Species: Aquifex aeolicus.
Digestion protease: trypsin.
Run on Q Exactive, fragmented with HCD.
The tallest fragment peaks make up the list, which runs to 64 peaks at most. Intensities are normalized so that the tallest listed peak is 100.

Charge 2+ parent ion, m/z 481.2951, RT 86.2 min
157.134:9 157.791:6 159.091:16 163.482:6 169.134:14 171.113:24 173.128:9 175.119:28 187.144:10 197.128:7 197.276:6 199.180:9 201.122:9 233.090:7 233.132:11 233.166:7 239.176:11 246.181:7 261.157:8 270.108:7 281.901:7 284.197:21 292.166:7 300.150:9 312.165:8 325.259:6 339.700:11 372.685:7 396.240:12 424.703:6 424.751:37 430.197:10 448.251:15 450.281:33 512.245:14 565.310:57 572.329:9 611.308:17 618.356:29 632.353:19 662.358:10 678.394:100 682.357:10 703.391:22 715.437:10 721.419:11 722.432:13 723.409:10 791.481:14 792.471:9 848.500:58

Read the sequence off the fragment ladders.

From precursor m/z 481.2951 and charge 2+, the neutral mass comes to 960.576 Da.

In the y series, reading runs from the C-terminus and begins at water plus a proton (19.018):
y1 175.119: +156.101 = R
y3 450.281: +275.162 = tentatively F + K, order unknown
y4 565.310: +115.029 = D
y5 678.394: +113.084 = L/I
y6 791.481: +113.087 = L/I
y7 848.500: +57.019 = G
Step from the last y ion to MH+: 113.08 = L/I

Start at 1.007 (a proton) and follow the b series from the N-terminus:
b2 171.113: +170.106 = tentatively A + V, or G + L/I, order unknown
b3 284.197: +113.084 = L/I

Reading, N- to C-terminus: LGLLD<gap 275.162>R (unresolved stretches are given as masses). Each L may be isoleucine.

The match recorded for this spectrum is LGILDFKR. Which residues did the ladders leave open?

275.162: FK, 275.163 by calculation
Total: 960.576 Da calculated, 960.576 Da from the precursor.

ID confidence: 99%
Assigned peaks: 171.11 b(2), 175.12 y(1), 284.20 b(3), 339.70 y(5)(2+), 396.24 y(6)(2+), 424.75 y(7)(2+), 450.28 y(3), 565.31 y(4), 678.39 y(5), 791.48 y(6), 848.50 y(7)